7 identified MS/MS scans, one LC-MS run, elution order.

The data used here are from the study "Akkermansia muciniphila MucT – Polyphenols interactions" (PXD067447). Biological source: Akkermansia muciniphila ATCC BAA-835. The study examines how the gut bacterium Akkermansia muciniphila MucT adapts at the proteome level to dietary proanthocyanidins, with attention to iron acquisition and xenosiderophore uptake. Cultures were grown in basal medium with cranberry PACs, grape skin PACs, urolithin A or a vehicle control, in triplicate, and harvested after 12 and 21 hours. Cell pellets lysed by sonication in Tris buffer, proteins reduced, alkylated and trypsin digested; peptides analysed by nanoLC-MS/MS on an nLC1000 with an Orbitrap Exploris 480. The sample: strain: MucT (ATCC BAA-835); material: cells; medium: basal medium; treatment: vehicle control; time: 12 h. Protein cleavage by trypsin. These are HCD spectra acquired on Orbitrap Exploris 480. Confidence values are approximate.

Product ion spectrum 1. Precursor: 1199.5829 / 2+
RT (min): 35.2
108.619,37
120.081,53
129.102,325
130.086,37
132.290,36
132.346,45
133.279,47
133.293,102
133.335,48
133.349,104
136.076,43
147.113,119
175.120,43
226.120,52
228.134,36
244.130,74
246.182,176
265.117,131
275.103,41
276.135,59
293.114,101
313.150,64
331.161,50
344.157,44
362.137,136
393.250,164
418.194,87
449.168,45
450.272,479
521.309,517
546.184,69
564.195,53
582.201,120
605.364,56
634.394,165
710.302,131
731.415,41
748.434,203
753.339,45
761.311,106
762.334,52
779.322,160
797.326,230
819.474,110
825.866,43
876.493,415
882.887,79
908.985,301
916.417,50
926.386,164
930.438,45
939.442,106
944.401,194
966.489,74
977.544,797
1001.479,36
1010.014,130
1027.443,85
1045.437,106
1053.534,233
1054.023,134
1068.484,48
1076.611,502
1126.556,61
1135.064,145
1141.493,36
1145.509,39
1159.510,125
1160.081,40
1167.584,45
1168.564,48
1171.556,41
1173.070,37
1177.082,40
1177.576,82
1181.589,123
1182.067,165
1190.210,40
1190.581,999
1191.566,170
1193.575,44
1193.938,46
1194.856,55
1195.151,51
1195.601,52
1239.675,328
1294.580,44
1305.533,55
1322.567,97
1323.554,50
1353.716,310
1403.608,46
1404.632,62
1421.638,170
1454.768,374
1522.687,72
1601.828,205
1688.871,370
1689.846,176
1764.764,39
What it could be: {"EYSSDKSFTNYVTGANIAGFVK": "almost certain"}
Backbone bonds with an ion: 21 of 21; Protein's organism: Akkermansia muciniphila
Identified fragments: 147.11 y1; 246.18 y2; 393.25 y3; 450.27 y4; 521.31 y5; 634.39 y6; 748.43 y7; 819.47 y8; 876.49 y9; 977.54 y10; 1076.61 y11; 1239.68 y12; 1353.72 y13; 1454.77 y14; 1601.83 y15; 1688.87 y16; 908.99 y17^2; 966.49 y18^2; 1010.01 y19^2; 1053.53 y20^2; 1135.06 y21^2; 293.11 b2; 582.20 b5; 710.30 b6; 797.33 b7; 944.40 b8; 1045.44 b9; 1322.57 b11; 1421.64 b12; 1522.69 b13; 825.87 b15^2; 1764.76 b16; 882.89 b16^2; 939.44 b17^2; 129.10 y1-H2O; 130.09 y1-NH3; 731.42 y7-NH3; 1126.56 y21-NH3^2; 275.10 b2-H2O; 362.14 b3-H2O; 449.17 b4-H2O; 564.20 b5-H2O; 779.32 b7-H2O; 926.39 b8-H2O; 1027.44 b9-H2O; 1141.49 b10-H2O; 1305.53 b11-NH3; 1403.61 b12-H2O; 930.44 b17-H2O^2; 1068.48 b20-NH3^2; 265.12 a2; 1190.58 precursor-H2O^2; 228.13 internal NI; 244.13 internal DK; 276.14 internal AGF; 313.15 internal SDK-H2O; 331.16 internal SDK; 344.16 internal TGAN; 418.19 internal SSDK; 120.08 F immonium; 136.08 Y immonium

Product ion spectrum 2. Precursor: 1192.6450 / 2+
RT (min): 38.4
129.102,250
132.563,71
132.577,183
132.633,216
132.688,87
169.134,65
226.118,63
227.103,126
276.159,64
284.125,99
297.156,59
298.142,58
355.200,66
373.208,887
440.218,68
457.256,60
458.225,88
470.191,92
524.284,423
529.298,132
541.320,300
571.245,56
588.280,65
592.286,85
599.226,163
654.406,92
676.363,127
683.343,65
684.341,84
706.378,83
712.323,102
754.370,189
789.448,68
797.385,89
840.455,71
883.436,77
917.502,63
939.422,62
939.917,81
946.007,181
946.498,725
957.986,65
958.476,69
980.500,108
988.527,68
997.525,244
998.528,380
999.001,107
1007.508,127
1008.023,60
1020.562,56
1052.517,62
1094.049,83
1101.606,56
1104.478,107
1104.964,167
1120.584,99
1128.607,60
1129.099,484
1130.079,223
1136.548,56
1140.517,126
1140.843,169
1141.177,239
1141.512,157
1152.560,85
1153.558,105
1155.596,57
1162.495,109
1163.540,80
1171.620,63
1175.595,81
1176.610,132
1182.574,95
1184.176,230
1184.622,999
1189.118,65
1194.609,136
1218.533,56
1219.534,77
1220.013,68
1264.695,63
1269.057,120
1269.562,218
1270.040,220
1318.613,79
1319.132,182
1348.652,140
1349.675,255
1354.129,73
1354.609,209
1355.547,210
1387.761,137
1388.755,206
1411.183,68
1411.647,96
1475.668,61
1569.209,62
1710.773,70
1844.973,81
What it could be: {"RRLDIPMDQVNLLNPDFLSK": "highly likely"}
Backbone bonds with an ion: 4 of 19; Protein's organism: Akkermansia muciniphila
Identified fragments: 706.38 y6; 1387.76 y12; 541.32 b4; 654.41 b5; 997.53 b8; 129.10 y1-H2O; 980.50 b8-NH3; 1388.76 y12 isotope

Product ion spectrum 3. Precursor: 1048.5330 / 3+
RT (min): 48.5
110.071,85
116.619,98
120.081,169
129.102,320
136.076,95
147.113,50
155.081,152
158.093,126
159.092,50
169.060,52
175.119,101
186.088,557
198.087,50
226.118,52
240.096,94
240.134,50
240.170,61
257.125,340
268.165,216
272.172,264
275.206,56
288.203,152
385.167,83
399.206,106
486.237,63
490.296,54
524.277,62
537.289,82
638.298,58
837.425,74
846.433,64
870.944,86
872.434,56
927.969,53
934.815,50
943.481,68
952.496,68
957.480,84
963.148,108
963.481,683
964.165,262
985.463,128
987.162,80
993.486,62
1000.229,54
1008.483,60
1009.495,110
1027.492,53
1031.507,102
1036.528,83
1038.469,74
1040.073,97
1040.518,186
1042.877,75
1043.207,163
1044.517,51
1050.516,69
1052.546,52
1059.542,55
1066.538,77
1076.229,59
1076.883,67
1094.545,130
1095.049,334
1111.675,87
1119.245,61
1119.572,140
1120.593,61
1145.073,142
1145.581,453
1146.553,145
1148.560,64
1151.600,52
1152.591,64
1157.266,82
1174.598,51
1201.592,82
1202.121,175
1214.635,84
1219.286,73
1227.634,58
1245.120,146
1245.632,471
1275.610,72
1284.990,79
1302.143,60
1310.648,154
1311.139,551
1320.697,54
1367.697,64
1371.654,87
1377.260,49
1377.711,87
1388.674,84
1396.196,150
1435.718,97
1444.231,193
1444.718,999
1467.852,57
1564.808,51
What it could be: {"NAAPGIMSLTGIYDEGSFQMLMRGLSQKK": "highly likely"}
Backbone bonds with an ion: 11 of 28; Protein's organism: Akkermansia muciniphila
Identified fragments: 147.11 y1; 275.21 y2; 490.30 y4; 927.97 y16^2; 1009.50 y17^2; 1094.55 y19^2; 1145.07 y20^2; 1245.12 y22^2; 1310.65 y23^2; 1444.23 y26^2; 963.15 y26^3; 186.09 b2; 257.13 b3; 524.28 b6; 129.10 y1-H2O; 1302.14 y23-NH3^2; 1435.72 y26-NH3^2; 169.06 b2-NH3; 240.10 b3-NH3; 638.30 b7-NH3; 837.43 b9-H2O; 158.09 a2; 226.12 internal APG; 240.13 internal AAP; 268.17 internal PGI; 399.21 internal PGIM; 486.24 internal PGIMS; 120.08 F immonium; 136.08 Y immonium; 1095.05 y19^2 isotope

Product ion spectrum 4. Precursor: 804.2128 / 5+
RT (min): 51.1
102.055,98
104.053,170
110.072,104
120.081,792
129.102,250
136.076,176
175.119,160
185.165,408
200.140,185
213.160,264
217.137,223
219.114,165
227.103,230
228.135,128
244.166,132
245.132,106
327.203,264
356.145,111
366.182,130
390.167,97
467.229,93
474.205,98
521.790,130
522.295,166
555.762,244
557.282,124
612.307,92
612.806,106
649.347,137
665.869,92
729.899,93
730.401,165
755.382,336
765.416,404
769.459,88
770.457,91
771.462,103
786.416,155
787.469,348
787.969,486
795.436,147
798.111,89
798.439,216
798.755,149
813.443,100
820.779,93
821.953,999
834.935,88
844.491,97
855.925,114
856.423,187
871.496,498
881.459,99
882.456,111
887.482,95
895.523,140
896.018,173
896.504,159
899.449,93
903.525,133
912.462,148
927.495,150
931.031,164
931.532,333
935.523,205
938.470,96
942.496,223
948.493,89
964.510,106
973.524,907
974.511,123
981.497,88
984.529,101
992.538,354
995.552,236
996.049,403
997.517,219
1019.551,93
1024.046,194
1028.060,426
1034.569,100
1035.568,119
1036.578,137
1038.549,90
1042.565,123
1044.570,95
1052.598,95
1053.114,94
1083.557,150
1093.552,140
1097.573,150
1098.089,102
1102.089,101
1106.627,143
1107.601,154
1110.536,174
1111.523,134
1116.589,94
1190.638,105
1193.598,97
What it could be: {"LVNLGCATGHPSFVMSNSFANQVLAQLELWNTRKDR": "highly likely"}
Backbone bonds with an ion: 11 of 35; Protein's organism: Akkermansia muciniphila
Identified fragments: 175.12 y1; 665.87 y10^2; 729.90 y11^2; 765.42 y12^2; 821.95 y13^2; 871.50 y14^2; 935.52 y15^2; 992.54 y16^2; 1028.06 y17^2; 213.16 b2; 327.20 b3; 813.44 y13-NH3^2; 1019.55 y17-NH3^2; 1193.60 y20-NH3^2; 755.38 b8-NH3; 855.93 b17-H2O^2; 185.17 a2; 102.06 E immonium; 104.05 M immonium; 110.07 H immonium; 120.08 F immonium; 856.42 b17-H2O^2 isotope

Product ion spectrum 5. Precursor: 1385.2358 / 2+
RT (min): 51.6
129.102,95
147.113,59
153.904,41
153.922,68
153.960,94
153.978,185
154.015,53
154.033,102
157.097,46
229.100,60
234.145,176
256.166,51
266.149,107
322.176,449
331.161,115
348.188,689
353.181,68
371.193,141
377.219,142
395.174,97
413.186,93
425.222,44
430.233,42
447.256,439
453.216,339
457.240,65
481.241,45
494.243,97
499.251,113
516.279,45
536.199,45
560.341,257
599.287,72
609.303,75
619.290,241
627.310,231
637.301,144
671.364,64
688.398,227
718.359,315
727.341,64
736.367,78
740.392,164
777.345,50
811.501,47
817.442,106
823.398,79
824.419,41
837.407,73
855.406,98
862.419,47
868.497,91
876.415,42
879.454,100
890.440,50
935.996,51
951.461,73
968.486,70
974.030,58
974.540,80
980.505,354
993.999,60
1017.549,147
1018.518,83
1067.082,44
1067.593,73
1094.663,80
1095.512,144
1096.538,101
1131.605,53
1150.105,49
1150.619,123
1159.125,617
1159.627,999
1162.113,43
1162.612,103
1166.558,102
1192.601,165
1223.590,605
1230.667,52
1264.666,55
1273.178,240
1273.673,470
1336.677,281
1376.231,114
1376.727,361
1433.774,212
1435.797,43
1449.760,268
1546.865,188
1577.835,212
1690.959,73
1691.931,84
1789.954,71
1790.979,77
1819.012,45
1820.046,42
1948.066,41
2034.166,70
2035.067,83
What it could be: {"[Gln->pyro-Glu]-QLPMPSVSGAQIKLLGADYEQLVNSK": "almost certain"}
Backbone bonds with an ion: 19 of 25; Protein's organism: Akkermansia muciniphila
Identified fragments: 147.11 y1; 234.15 y2; 348.19 y3; 447.26 y4; 560.34 y5; 688.40 y6; 817.44 y7; 980.51 y8; 1223.59 y11; 1336.68 y12; 1449.76 y13; 1819.01 y16; 974.03 y18^2; 1017.55 y19^2; 1067.08 y20^2; 1159.13 y22^2; 1273.18 y24^2; 322.18 b3; 453.22 b4; 637.30 b6; 736.37 b7; 823.40 b8; 951.46 b10; 1192.60 b12; 1433.77 b14; 1546.87 b15; 1789.95 b18; 1162.11 b22^2; 129.10 y1-H2O; 331.16 y3-NH3; 430.23 y4-NH3; 1150.62 y22-NH3^2; 1264.67 y24-NH3^2; 619.29 b6-H2O; 718.36 b7-H2O; 862.42 b9-H2O; 425.22 a4; 609.30 a6; 1376.23 precursor-H2O^2; 1376.73 precursor-NH3^2; 229.10 internal PM; 353.18 internal EQL-H2O; 371.19 internal EQL; 413.19 internal PMPS; 499.25 internal PSVSGA; 536.20 internal DYEQ; 599.29 internal PMPSVS; 1067.59 y20^2 isotope; 1159.63 y22^2 isotope; 1162.61 b22^2 isotope; 1273.67 y24^2 isotope

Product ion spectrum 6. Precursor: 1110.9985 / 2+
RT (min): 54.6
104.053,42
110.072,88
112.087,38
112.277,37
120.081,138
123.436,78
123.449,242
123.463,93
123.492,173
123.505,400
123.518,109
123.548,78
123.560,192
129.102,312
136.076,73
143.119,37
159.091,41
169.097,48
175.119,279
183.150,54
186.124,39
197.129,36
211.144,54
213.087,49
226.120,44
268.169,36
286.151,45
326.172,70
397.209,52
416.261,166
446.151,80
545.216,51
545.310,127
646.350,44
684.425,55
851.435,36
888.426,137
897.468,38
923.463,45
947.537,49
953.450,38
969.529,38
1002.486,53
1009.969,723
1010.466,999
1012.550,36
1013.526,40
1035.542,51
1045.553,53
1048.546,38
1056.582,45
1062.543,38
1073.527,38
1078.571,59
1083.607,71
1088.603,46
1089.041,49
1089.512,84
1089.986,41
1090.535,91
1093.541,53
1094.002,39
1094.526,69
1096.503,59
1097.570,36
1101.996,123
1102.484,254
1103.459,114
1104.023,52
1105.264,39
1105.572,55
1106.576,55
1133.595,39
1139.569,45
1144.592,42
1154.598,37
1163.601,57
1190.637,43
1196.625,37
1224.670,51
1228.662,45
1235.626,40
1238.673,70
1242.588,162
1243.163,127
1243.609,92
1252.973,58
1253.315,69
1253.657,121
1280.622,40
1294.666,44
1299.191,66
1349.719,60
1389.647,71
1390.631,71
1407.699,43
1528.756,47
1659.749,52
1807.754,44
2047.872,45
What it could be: {"SDNEVMRFCQSFMTELQR": "almost certain"}
Backbone bonds with an ion: 9 of 17; Protein's organism: Akkermansia muciniphila
Identified fragments: 175.12 y1; 416.26 y3; 545.31 y4; 646.35 y5; 1139.57 y9; 1389.65 y11; 888.43 y14^2; 1009.97 y16^2; 446.15 b4; 545.22 b5; 286.15 y2-NH3; 1659.75 y13-NH3; 1102.00 precursor-H2O^2; 1102.48 precursor-NH3^2; 104.05 M immonium; 112.09 R-NH3 immonium; 120.08 F immonium; 1010.47 y16^2 isotope

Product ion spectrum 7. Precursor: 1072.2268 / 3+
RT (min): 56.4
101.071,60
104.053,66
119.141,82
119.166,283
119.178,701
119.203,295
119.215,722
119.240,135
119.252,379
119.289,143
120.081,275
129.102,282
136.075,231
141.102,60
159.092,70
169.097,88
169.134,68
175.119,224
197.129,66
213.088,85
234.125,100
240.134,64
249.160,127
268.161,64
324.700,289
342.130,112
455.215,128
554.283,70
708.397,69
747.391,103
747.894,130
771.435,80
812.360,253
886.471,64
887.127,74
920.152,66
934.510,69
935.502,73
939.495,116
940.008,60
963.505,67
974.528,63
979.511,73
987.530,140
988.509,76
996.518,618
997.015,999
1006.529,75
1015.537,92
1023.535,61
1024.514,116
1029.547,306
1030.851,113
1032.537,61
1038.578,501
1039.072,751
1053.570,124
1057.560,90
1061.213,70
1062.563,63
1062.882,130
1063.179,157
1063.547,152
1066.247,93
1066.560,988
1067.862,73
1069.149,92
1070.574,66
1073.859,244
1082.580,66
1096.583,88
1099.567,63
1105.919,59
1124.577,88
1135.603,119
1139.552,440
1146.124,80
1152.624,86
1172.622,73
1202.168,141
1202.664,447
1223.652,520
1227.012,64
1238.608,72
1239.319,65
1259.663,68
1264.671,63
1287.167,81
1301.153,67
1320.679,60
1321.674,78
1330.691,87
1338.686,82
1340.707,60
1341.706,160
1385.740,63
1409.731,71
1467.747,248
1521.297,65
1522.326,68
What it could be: {"ETFRYDLVDVVRQALADAAFYQLQQVR": "almost certain"}
Backbone bonds with an ion: 14 of 26; Protein's organism: Akkermansia muciniphila
Identified fragments: 175.12 y1; 771.44 y6; 934.51 y7; 1152.62 y9; 1223.65 y10; 1338.69 y11; 1409.73 y12; 939.50 y16^2; 1038.58 y18^2; 1202.17 y21^2; 1259.66 y22^2; 812.36 b6; 1024.51 b8; 1139.55 b9; 1238.61 b10; 747.39 b12^2; 996.52 b17^2; 1135.60 y9-NH3; 1320.68 y11-H2O; 1321.67 y11-NH3; 1029.55 y18-H2O^2; 213.09 b2-H2O; 1023.54 b18-NH3^2; 1066.56 precursor-NH3^3; 101.07 Q immonium; 120.08 F immonium; 136.08 Y immonium; 747.89 b12^2 isotope; 997.02 b17^2 isotope; 1039.07 y18^2 isotope